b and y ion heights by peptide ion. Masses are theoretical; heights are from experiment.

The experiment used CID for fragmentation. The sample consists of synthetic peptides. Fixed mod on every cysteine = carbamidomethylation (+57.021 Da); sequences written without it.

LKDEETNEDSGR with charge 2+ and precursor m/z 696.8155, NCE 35
232.140 2 y2
242.186 13 b2
319.172 34 y3
339.146 3 y6(2+)
357.213 9 b3
389.670 1 y7(2+)
434.199 12 y4
454.191 3 y8(2+)
480.219 1 b8(2+)
486.256 8 b4
537.733 1 b9(2+)
563.242 16 y5
576.226 6 y10(2+)
581.249 3 b10(2+)
615.298 15 b5
640.273 41 y11(2+)
677.285 19 y6
716.346 5 b6
778.333 41 y7
830.389 3 b7
907.375 27 y8
959.432 6 b8
1036.418 31 y9
1074.459 31 b9
1151.445 100 y10
1161.491 4 b10
1218.512 56 b11

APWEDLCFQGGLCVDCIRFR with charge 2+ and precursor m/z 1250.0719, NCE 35
355.176 1 b3
478.288 1 y3
484.219 2 b4
591.373 2 y4
599.246 6 b5
648.321 2 y10(2+)
676.832 1 y11(2+)
712.330 5 b6
751.403 100 y5
814.395 7 y13(2+)
866.430 4 y6
872.361 4 b7
965.499 3 y7
1019.429 6 b8
1089.482 1 b18(2+)
1125.529 3 y8
1147.488 9 b9
1163.016 3 b19(2+)
1214.553 13 y19(2+)
1238.613 1 y9
1261.531 4 b11
1295.635 3 y10
1352.656 6 y11
1374.615 5 b12
1480.715 3 y12
1534.645 2 b13
1627.783 2 y13
1633.714 3 b14
1748.741 27 b15
1787.814 1 y14
1900.898 2 y15
1908.771 1 b16

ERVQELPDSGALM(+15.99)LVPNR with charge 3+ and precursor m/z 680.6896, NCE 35
193.113 1 b3(2+)
243.145 1 y4(2+)
257.143 1 b4(2+)
286.151 1 b2
289.162 1 y2
373.205 2 y6(2+)
378.206 1 b6(2+)
385.219 1 b3
386.215 55 y3
426.732 1 b7(2+)
429.747 3 y7(2+)
465.266 1 y8(2+)
484.246 1 b8(2+)
485.283 16 y4
513.278 1 b4
527.762 1 b9(2+)
537.292 1 y10(2+)
556.273 1 b10(2+)
591.791 4 b11(2+)
598.367 8 y5
642.321 1 b5
643.332 9 y12(2+)
648.333 5 b12(2+)
721.851 15 b13(2+)
745.403 8 y6
755.405 7 b6
778.393 29 b14(2+)
827.927 100 b15(2+)
828.425 100 y15(2+)
852.457 1 b7
858.487 3 y7
876.453 1 b16(2+)
929.524 1 y8
956.009 1 y17(2+)
967.484 1 b8
986.545 1 y9
1054.516 1 b9
1073.577 1 y10
1111.538 1 b10
1182.575 2 b11
1188.604 1 y11
1285.657 1 y12
1295.659 1 b12
1654.847 1 b15

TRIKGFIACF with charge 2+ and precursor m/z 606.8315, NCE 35
258.156 11 b2
326.117 61 y2
352.216 1 b6(2+)
371.240 8 b3
397.154 14 y3
408.758 6 b7(2+)
421.715 3 y7(2+)
444.277 8 b8(2+)
478.257 7 y8(2+)
499.335 45 b4
510.238 87 y4
524.292 73 b9(2+)
556.308 9 y9(2+)
556.357 9 b5
657.307 2 y5
703.425 35 b6
714.328 5 y6
816.509 87 b7
842.423 7 y7
887.546 100 b8
955.507 8 y8
1047.577 2 b9
1111.608 1 y9

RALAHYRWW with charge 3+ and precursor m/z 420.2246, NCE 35
171.118 1 b3(2+)
205.097 12 y1
206.637 1 b4(2+)
228.146 1 b2
274.142 1 y3(2+)
275.166 41 b5(2+)
341.230 9 b3
355.674 2 y4(2+)
356.698 5 b6(2+)
391.176 5 y2
412.267 100 b4
424.204 1 y5(2+)
434.749 31 b7(2+)
459.722 2 y6(2+)
516.264 2 y7(2+)
527.788 24 b8(2+)
547.278 18 y3
549.326 13 b5
551.783 4 y8(2+)
710.341 72 y4
712.389 4 b6
847.400 2 y5
868.490 1 b7
918.437 1 y6

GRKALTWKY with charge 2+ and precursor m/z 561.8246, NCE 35
182.081 3 y1
207.135 1 b4(2+)
214.130 1 b2
299.155 1 y4(2+)
310.176 4 y2
314.200 1 b6(2+)
342.225 2 b3
391.216 1 y6(2+)
407.240 4 b7(2+)
413.262 2 b4
455.263 1 y7(2+)
471.288 100 b8(2+)
496.255 3 y3
526.346 10 b5
533.314 21 y8(2+)
597.303 3 y4
627.394 4 b6
710.387 1 y5
781.424 1 y6
813.473 24 b7
909.519 1 y7
941.568 2 b8
1065.620 1 y8

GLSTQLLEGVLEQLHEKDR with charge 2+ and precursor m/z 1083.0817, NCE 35
359.193 1 b4
418.241 16 y3
487.251 5 b5
547.283 21 y4
584.309 2 y9(2+)
600.335 6 b6
662.354 2 y11(2+)
684.342 42 y5
713.419 7 b7
783.418 10 y13(2+)
797.426 31 y6
839.960 14 y14(2+)
842.462 20 b8
874.465 3 b16(2+)
899.483 8 b9
903.989 5 y15(2+)
925.485 45 y7
938.512 4 b17(2+)
954.513 14 y16(2+)
996.026 8 b18(2+)
998.029 14 y17(2+)
998.552 41 b10
1054.528 43 y8
1054.571 43 y18(2+)
1111.636 5 b11
1167.612 73 y9
1240.678 9 b12
1266.680 18 y10
1323.702 100 y11
1368.737 5 b13
1452.744 53 y12
1481.821 8 b14
1565.828 29 y13
1618.880 15 b15
1678.912 12 y14
1747.922 12 b16
1806.971 1 y15
1876.017 6 b17
1908.019 1 y16
1991.044 16 b18

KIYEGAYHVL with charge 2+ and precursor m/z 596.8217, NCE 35
231.170 11 y2
242.186 7 b2
296.160 1 b5(2+)
330.179 2 y6(2+)
368.229 11 y3
405.250 4 b3
413.211 1 b7(2+)
476.232 2 y8(2+)
481.740 100 b8(2+)
531.274 78 b9(2+)
531.293 78 y4
532.774 3 y9(2+)
534.292 8 b4
591.314 1 b5
602.330 1 y5
659.351 22 y6
662.351 6 b6
788.394 11 y7
825.414 22 b7
951.457 55 y8
962.473 30 b8
1061.542 2 b9
1064.541 27 y9

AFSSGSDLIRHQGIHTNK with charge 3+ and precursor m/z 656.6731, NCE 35
219.113 3 b2
250.135 1 y4(2+)
261.156 1 y2
306.145 1 b3
335.188 1 y6(2+)
362.203 1 y3
393.177 1 b4
399.217 1 y7(2+)
450.198 1 b5
467.746 2 y8(2+)
499.262 2 y4
537.230 1 b6
545.797 3 y9(2+)
586.296 3 b11(2+)
602.339 6 y10(2+)
612.346 8 y5
650.326 33 b12(2+)
652.257 1 b7
658.881 1 y11(2+)
669.368 2 y6
678.836 1 b13(2+)
716.394 3 y12(2+)
735.378 3 b14(2+)
759.910 5 y13(2+)
765.341 2 b8
788.421 18 y14(2+)
797.426 13 y7
831.937 28 y15(2+)
854.432 3 b16(2+)
875.453 100 y16(2+)
878.425 4 b9
911.453 7 b17(2+)
934.485 2 y8
948.987 3 y17(2+)
1034.526 1 b10
1090.586 1 y9
1171.585 1 b11
1203.671 1 y10
1299.644 1 b12

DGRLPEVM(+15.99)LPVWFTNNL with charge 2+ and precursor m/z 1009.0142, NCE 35
329.157 4 b3
360.188 3 y3
442.241 8 b4
461.235 9 y4
514.266 1 b9(2+)
539.294 4 b5
608.304 14 y5
612.326 1 b11(2+)
668.336 15 b6
705.366 3 b12(2+)
767.405 21 b7
778.900 12 b13(2+)
794.383 37 y6
829.424 10 b14(2+)
886.445 28 b15(2+)
893.452 10 y7
914.440 35 b8
943.467 65 b16(2+)
951.501 23 y16(2+)
990.504 100 y8
1027.524 61 b9
1103.588 15 y9
1124.577 8 b10
1223.645 69 b11
1250.624 12 y10
1349.692 8 y11
1409.725 33 b12
1478.735 2 y12
1556.793 19 b13
1575.788 11 y13
1657.841 7 b14
1688.872 3 y14
1771.884 2 b15
1844.973 1 y15
1885.927 1 b16

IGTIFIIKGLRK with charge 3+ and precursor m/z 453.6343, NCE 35
147.113 2 y1
152.111 1 y2(2+)
171.113 6 b2
237.163 2 y4(2+)
272.160 2 b3
301.211 1 y5(2+)
303.214 1 y2
357.753 3 y6(2+)
385.245 3 b4
414.295 2 y7(2+)
416.298 4 y3
443.792 1 b8(2+)
472.302 1 b9(2+)
473.319 5 y4
487.829 22 y8(2+)
532.313 1 b5
544.371 11 y9(2+)
594.895 64 y10(2+)
601.414 1 y5
606.895 11 b11(2+)
623.406 100 y11(2+)
645.397 1 b6
714.498 1 y6
758.481 1 b7
827.583 1 y7
886.576 1 b8
943.598 1 b9
974.651 1 y8

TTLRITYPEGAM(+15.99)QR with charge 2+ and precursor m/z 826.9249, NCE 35
303.178 4 y2
316.187 1 b3
425.245 1 b7(2+)
450.213 1 y3
472.288 19 b4
484.219 21 y8(2+)
521.250 3 y4
534.743 2 y9(2+)
538.293 2 b9(2+)
578.271 51 y5
585.372 8 b5
591.285 2 y10(2+)
602.322 7 b11(2+)
669.335 9 y11(2+)
675.840 2 b12(2+)
686.420 13 b6
707.314 4 y6
776.401 6 y13(2+)
849.483 43 b7
946.536 3 b8
967.430 17 y8
1068.478 22 y9
1075.578 100 b9
1132.600 4 b10
1181.562 18 y10
1203.637 12 b11
1337.663 1 y11
1350.672 5 b12
1450.747 1 y12
1478.731 10 b13